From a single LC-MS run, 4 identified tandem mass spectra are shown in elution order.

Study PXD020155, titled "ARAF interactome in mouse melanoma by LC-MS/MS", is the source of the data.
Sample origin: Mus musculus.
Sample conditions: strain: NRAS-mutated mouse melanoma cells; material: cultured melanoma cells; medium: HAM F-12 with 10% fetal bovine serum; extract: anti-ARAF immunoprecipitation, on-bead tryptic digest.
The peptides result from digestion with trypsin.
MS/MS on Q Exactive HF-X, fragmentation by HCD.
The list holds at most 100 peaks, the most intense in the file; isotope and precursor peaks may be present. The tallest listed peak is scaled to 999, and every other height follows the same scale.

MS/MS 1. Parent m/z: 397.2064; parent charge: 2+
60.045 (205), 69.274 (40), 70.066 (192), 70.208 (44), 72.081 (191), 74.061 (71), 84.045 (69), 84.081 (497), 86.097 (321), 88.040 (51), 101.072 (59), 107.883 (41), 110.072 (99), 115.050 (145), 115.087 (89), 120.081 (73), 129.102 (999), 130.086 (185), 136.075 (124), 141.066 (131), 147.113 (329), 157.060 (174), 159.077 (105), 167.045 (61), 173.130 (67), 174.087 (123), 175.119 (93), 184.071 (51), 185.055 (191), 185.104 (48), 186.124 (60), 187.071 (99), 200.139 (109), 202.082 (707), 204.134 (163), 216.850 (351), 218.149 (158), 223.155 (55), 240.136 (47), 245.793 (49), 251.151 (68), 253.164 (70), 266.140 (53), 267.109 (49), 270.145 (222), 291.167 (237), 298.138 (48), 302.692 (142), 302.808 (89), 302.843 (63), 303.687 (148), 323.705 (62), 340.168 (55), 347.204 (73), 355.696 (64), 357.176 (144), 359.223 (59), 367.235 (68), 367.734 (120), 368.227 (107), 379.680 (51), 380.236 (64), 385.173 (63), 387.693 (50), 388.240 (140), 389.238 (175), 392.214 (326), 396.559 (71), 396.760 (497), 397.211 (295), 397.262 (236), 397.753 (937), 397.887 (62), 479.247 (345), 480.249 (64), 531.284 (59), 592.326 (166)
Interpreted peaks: 147.11 is y1; 204.13 is y2; 291.17 is y3; 392.21 is y4; 479.25 is y5; 592.33 is y6; 202.08 is b2; 129.10 is y1-18; 130.09 is y1-17; 186.12 is y2-18; 184.07 is b2-18; 185.06 is b2-17; 298.14 is b3-17; 385.17 is b4-17; 60.05 is a1; 174.09 is a2; 74.06 is imm T; 84.08 is imm K-17; 86.10 is imm L/I; 480.25 is y5 M+1
Interpretation: SNLSTSGK
Chance of being right: 0.99
Measured neutral mass: 792.398 Da
Order not shown by the fragments: S1-N2

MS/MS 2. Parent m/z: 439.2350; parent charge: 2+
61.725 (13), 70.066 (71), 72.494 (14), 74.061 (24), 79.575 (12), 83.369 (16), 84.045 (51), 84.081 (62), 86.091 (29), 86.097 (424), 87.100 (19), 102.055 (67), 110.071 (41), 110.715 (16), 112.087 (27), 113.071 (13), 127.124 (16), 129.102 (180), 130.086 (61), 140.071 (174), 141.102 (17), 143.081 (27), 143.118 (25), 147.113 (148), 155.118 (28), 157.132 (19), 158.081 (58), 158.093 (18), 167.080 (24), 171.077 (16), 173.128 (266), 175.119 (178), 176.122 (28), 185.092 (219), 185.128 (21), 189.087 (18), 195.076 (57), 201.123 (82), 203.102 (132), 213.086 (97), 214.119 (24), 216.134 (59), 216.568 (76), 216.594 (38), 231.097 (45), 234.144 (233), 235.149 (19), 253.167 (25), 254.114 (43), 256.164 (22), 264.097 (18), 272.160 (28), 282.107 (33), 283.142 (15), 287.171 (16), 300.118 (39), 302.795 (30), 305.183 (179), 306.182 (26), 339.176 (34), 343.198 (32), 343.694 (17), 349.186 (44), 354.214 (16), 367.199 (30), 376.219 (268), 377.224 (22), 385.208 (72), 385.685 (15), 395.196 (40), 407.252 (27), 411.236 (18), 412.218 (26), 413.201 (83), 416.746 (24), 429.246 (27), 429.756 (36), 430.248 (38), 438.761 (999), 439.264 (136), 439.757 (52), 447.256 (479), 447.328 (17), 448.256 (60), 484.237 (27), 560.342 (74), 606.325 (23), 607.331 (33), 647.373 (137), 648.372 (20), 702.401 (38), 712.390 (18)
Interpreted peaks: 147.11 is y1; 234.14 is y2; 305.18 is y3; 376.22 is y4; 447.26 is y5; 560.34 is y6; 647.37 is y7; 231.10 is b2; 129.10 is y1-18; 130.09 is y1-17; 216.13 is y2-18; 287.17 is y3-18; 429.25 is y5-18; 272.16 is y6-17^2+; 213.09 is b2-18; 300.12 is b3-18; 413.20 is b4-18; 484.24 is b5-18; 102.06 is a1; 203.10 is a2; 143.08 is int AA; 157.13 is int LA-28; 171.08 is int TS-18; 173.13 is int SL-28; 185.13 is int LA; 189.09 is int TS; 201.12 is int SL; 214.12 is int AAA; 256.16 is int LAA; 343.20 is int SLAA; 74.06 is imm T; 84.05 is imm E-18; 84.08 is imm K-17; 86.10 is imm L/I; 87.10 is imm L/I M+1; 235.15 is y2 M+1; 377.22 is y4 M+1; 448.26 is y5 M+1; 648.37 is y7 M+1
Interpretation: ETSLAAASK
Chance of being right: 0.99
Measured neutral mass: 876.455 Da
Order not shown by the fragments: E1-T2

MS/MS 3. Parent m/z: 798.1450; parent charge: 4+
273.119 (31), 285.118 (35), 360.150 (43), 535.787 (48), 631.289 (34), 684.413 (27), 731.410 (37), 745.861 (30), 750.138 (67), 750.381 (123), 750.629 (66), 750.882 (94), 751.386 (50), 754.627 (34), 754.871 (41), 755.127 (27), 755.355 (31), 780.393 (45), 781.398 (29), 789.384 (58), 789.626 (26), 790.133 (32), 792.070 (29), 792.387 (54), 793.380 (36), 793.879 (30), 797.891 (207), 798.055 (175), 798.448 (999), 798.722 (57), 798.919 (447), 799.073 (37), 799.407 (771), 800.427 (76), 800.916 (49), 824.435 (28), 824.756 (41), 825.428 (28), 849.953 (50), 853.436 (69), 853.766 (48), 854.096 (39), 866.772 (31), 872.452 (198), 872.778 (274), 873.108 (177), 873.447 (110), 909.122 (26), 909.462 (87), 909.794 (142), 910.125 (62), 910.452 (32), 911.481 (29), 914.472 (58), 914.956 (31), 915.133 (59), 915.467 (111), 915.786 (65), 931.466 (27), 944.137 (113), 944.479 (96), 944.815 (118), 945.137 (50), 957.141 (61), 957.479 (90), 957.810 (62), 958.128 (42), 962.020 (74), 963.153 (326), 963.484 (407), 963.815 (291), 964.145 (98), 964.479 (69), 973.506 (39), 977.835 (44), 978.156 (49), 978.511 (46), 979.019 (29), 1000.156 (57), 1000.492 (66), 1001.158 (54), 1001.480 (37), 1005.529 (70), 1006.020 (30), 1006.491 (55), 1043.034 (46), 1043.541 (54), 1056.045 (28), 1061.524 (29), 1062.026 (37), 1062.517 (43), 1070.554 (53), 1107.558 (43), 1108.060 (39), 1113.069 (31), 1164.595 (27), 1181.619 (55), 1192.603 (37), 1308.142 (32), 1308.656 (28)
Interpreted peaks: 684.41 is y6; 800.43 is y14^2+; 849.95 is y15^2+; 914.47 is y16^2+; 978.51 is y17^2+; 1043.03 is y18^2+; 1107.56 is y19^2+; 1192.60 is y21^2+; 824.44 is y22^3+; 853.44 is y23^3+; 1308.14 is y24^2+; 872.45 is y24^3+; 915.13 is y25^3+; 944.14 is y26^3+; 963.15 is y27^3+; 754.63 is y28^4+; 360.15 is b4; 285.12 is b3-18; 273.12 is int SQG; 754.87 is y28^4+ M+1; 755.13 is y28^4+ M+2; 853.77 is y23^3+ M+1; 854.10 is y23^3+ M+2; 872.78 is y24^3+ M+1; 873.11 is y24^3+ M+2; 873.45 is y24^3+ M+3; 915.47 is y25^3+ M+1; 944.48 is y26^3+ M+1; 944.82 is y26^3+ M+2; 963.48 is y27^3+ M+1; 963.82 is y27^3+ M+2; 964.15 is y27^3+ M+3; 979.02 is y17^2+ M+1; 1043.54 is y18^2+ M+1; 1108.06 is y19^2+ M+1
Interpretation: SSQGSQGSSGLEEKEVVEVTESRDKPGLNR
Chance of being right: 0.99
Measured neutral mass: 3188.551 Da
Order not shown by the fragments: G10-L11, V17-D24, K25-R30

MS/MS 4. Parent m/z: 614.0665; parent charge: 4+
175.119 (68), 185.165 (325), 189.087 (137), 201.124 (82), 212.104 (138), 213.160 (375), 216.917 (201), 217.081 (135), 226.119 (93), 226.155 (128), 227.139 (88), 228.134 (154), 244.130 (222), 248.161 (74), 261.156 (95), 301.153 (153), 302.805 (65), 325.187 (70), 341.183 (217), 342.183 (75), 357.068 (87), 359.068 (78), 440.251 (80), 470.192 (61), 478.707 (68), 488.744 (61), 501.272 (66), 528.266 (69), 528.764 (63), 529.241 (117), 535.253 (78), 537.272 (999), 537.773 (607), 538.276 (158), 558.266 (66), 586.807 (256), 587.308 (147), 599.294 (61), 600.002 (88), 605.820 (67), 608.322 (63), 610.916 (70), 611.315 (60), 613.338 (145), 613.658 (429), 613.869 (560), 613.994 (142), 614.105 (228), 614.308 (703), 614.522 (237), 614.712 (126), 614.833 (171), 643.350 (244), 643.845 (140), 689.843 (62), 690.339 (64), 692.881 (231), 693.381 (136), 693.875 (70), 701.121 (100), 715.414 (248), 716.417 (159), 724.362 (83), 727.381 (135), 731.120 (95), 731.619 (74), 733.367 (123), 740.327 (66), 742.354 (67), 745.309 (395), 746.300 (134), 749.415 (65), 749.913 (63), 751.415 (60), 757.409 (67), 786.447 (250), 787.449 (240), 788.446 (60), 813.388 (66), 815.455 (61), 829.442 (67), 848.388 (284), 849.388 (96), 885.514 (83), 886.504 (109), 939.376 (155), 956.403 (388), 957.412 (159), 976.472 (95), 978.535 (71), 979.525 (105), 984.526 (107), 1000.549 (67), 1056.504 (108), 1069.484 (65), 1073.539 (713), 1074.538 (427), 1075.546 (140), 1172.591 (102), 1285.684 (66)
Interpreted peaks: 261.16 is y2; 733.37 is y7; 848.39 is y8; 976.47 is y9; 488.74 is y9^2+; 1073.54 is y10; 537.27 is y10^2+; 1172.59 is y11; 586.81 is y11^2+; 1285.68 is y12; 643.35 is y12^2+; 692.88 is y13^2+; 749.42 is y14^2+; 217.08 is b2; 745.31 is b7; 956.40 is b9; 478.71 is b9^2+; 1069.48 is b10; 535.25 is b10^2+; 244.13 is y2-17; 558.27 is y5-17; 1056.50 is y10-17; 528.27 is y10-18^2+; 939.38 is b9-17; 470.19 is b9-17^2+; 189.09 is a2; 185.17 is int IV-28; 212.10 is int PN; 213.16 is int IV; 226.16 is int PK; 228.13 is int NI; 301.15 is int KDG; 325.19 is int PNI; 341.18 is int PKD; 440.25 is int VPKD; 342.18 is int PKD M+1; 528.76 is y10-18^2+ M+1; 537.77 is y10^2+ M+1; 538.28 is y10^2+ M+2; 587.31 is y11^2+ M+1; 643.85 is y12^2+ M+1; 693.38 is y13^2+ M+1; 749.91 is y14^2+ M+1; 849.39 is y8 M+1; 957.41 is b9 M+1; 1074.54 is y10 M+1; 1075.55 is y10 M+2
Interpretation: SENKGNDPNIVIVPKDGTGWANK
Chance of being right: 0.99
Measured neutral mass: 2452.237 Da
Order not shown by the fragments: S1-E2, N3-D7, P8-N9, G17-A21, N22-K23